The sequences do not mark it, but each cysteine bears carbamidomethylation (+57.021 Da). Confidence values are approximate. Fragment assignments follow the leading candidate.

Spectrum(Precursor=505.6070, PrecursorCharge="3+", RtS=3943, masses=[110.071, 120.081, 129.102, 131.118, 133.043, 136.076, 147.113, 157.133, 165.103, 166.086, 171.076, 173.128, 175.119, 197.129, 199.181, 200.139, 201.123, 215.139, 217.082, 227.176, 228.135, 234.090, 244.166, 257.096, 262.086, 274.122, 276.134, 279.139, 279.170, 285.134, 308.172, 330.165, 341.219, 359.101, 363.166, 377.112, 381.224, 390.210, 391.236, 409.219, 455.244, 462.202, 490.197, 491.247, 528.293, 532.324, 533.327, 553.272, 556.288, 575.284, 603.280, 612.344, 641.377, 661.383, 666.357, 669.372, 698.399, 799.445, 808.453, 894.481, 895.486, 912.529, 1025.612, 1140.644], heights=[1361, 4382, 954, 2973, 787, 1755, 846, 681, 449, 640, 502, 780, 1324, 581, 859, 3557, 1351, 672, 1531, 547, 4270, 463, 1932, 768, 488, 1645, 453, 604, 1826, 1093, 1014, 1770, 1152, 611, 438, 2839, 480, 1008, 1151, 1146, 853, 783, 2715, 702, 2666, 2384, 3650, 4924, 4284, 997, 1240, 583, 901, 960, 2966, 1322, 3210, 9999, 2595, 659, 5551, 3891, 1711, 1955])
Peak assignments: immonium H = 110.071, immonium F = 120.081, y1-H2O = 129.102, immonium C(cam) = 133.043, y1 = 147.113, int. IT-H2O = 197.129, int. LI-CO = 199.181, int. IT = 215.139, int. TD = 217.082, int. LI = 227.176, int. CT-CO = 234.090, y2 = 244.166, int. CT = 262.086, b2 = 274.122, int. HF = 285.134, int. GLH = 308.172, int. TDL = 330.165, int. CTD-H2O = 359.101, int. CTD = 377.112, y3 = 391.236, int. TGLH = 409.219, a4 = 462.202, b4 = 490.197, y4 = 528.293, a5 = 575.284, b5 = 603.280, y11-H2O²⁺ = 612.344, y5 = 641.377, y6 = 698.399, y7 = 799.445, y8 = 912.529, y9 = 1025.612, y10 = 1140.644
Shortlist:
- LCTDLITGLHFPK - 99%
Chemical formula: C69H111N17O19S
Monoisotopic mass: 1513.7963 Da
Precursor error: +1.9 ppm
Intensity explained: 51%
Backbone bonds with an ion: 11 of 12
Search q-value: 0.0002
Neutral mass: 1513.799 Da

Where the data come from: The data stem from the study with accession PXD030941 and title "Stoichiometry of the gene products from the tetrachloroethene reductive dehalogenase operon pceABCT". Enzymatic digestion was performed using trypsin. The experiment used Orbitrap Exploris 480 as its mass spectrometer.